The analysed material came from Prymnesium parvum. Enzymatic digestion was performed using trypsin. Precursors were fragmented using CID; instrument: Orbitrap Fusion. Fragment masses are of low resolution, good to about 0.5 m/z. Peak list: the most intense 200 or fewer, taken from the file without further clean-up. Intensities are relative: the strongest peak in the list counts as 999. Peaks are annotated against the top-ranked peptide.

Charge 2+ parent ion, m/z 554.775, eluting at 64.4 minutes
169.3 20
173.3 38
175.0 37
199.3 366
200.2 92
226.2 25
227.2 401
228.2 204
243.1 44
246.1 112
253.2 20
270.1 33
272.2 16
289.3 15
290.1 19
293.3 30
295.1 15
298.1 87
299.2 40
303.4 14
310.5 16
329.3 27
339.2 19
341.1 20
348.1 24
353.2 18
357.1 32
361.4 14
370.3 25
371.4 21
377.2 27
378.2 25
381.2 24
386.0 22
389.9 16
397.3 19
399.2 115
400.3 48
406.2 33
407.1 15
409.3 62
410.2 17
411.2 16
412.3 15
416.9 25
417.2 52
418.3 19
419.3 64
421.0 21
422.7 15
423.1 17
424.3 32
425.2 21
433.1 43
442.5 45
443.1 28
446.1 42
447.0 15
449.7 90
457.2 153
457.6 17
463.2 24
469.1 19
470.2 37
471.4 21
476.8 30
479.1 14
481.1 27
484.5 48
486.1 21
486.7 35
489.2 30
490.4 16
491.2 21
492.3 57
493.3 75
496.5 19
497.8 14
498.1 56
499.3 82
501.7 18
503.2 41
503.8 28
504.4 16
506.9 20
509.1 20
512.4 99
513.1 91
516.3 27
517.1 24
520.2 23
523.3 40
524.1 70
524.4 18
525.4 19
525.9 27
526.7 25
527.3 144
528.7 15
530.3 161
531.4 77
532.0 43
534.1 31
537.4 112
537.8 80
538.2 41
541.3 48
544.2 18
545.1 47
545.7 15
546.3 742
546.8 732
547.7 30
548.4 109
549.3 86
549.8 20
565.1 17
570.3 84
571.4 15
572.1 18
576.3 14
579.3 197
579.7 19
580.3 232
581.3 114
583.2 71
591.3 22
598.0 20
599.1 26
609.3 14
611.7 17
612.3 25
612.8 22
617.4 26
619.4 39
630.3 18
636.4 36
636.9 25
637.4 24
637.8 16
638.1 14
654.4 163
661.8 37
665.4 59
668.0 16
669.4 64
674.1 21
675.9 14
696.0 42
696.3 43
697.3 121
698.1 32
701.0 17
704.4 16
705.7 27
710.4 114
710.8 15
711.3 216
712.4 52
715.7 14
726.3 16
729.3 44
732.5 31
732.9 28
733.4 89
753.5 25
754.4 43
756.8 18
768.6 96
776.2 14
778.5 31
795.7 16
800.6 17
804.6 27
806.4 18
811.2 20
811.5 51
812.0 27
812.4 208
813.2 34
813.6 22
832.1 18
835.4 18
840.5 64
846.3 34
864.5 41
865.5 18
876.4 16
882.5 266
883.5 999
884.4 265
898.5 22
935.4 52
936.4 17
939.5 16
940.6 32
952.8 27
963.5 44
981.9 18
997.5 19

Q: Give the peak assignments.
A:
* 175.0 = y1 +R
* 246.1 = y2 +A
* 377.2 = y3 +M
* 492.3 = y4 +D
* 579.3 = y5 +S
* 710.4 = y6 +M
* 882.5 = y8 +AT
* 227.2 = b2 +LL
* 298.1 = b3 +A
* 399.2 = b4 +T
* 530.3 = b5 +M
* 617.4 = b6 +S
* 512.4 = b5-H2O
* 199.3 = a2
* 531.4 = b5 M+1

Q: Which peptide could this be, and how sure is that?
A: {"LLATMSDMAR": 0.99}

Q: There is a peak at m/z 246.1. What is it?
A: Peak m/z 246.1 -> y2: the last 2 residues (AR), charge 1+.

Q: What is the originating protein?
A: Ubiquitin-like domain-containing protein (AB1Y20_019679, A0AB34JWK9), residues 102 to 111; number of other genes with the same peptide: 2.

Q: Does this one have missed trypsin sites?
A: None.